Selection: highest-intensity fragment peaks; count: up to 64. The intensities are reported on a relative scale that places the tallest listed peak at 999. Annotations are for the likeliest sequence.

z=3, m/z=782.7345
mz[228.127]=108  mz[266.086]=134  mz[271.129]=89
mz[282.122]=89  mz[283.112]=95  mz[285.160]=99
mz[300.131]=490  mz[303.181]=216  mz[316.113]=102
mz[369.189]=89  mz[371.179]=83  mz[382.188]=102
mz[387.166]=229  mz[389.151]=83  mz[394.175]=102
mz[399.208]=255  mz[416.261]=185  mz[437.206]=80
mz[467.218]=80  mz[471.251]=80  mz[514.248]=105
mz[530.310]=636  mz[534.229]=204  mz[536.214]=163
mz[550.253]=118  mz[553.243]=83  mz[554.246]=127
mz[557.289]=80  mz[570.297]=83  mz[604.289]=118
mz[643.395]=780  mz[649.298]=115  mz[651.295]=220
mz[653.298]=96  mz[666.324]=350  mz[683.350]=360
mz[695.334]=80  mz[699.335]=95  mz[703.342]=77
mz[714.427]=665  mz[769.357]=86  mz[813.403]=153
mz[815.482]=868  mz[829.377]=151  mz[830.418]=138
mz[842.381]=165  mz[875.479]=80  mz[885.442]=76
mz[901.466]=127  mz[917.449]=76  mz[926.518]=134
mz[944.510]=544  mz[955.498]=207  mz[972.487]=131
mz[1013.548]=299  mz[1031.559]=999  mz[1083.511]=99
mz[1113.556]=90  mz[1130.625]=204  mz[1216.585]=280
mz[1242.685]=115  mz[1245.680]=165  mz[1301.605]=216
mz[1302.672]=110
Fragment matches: 303.181 y(2), 416.261 y(3), 530.310 y(4), 643.395 y(5), 714.427 y(6), 815.482 y(7), 944.510 y(8), 1031.559 y(9), 1130.625 y(10), 300.131 b(3), 399.208 b(4), 683.350 b(7), 830.418 b(8), 901.466 b(9), 972.487 b(10), 1216.585 b(12), 926.518 y(8)-H2O, 1013.548 y(9)-H2O, 557.289 y(10)-NH3++, 282.122 b(3)-H2O, 553.243 b(6)-NH3, 666.324 b(7)-NH3, 813.403 b(8)-NH3, 1083.511 b(11)-H2O, 316.113 int. AED
Leading candidate: NGQVGNIFAAEDVSETALNIQR [confident, 99%]
Modifications: none
Elemental formula: C99H160N30O36
Calculated monoisotopic mass: 2345.1612 Da
Bonds covered: 15 of 21
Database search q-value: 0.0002
Measured neutral mass: 2345.182 Da
Stretches of unproven order: N1-Q3, G5-I7, E11-D12, Q21-R22

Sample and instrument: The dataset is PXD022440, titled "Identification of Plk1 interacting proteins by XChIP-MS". The sample is from Xenopus laevis. The protease here was trypsin. Spectrometer: TripleTOF 4600.